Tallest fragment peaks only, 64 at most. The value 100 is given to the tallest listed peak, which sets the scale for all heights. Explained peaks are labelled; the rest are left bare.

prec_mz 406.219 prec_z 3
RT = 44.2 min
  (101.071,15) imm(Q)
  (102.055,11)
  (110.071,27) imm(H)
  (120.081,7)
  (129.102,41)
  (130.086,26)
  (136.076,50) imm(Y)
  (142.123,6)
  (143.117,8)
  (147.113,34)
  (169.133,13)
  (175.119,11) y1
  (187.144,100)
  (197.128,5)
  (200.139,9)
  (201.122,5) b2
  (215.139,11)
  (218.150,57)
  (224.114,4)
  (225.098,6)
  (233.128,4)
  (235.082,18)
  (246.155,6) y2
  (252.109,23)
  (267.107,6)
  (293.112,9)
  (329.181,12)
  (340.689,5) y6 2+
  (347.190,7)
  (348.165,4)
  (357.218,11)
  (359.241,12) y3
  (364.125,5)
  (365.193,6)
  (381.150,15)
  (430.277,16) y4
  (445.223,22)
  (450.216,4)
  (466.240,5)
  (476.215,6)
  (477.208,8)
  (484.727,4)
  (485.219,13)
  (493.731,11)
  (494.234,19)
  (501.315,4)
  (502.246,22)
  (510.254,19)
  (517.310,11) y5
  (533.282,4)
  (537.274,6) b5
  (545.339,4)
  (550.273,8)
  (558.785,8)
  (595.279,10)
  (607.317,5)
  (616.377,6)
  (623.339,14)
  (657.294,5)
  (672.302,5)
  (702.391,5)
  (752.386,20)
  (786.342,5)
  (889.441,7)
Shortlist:
1. ISHAQYSALAR 99%
PTMs: none
Chemical formula: C53H85N17O16
Share of listed intensity explained: 19%
Cleavages seen: 7 of 10
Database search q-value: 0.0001
Protein match: Syntaxin-11 (Stx11, Q9D3G5)
Protein positions: 127-137
Organism: Mus musculus
Observed mass: 1215.635 Da
Order not fixed by the main ion series: I1-S2, H3-Q5
Further peaks fit a co-eluting peptide: TLNHEIYEAK/3 at m/z 406.54, with 147.113 y1, 215.139 b2, 218.150 y2, 329.181 b3, 347.190 y3, 466.240 b4, 510.254 y4, 595.279 b5, 623.339 y5, 752.386 y6, 889.441 y7

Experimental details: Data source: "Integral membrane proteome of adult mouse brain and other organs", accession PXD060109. The biological source of the sample is Mus musculus. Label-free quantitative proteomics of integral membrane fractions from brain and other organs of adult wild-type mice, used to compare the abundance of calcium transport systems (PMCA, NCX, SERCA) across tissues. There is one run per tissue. Sample conditions: genotype: wild type; material: bladder; extract: integral membrane fraction (carbonate-extracted); time: adult. Protein digestion was performed with trypsin.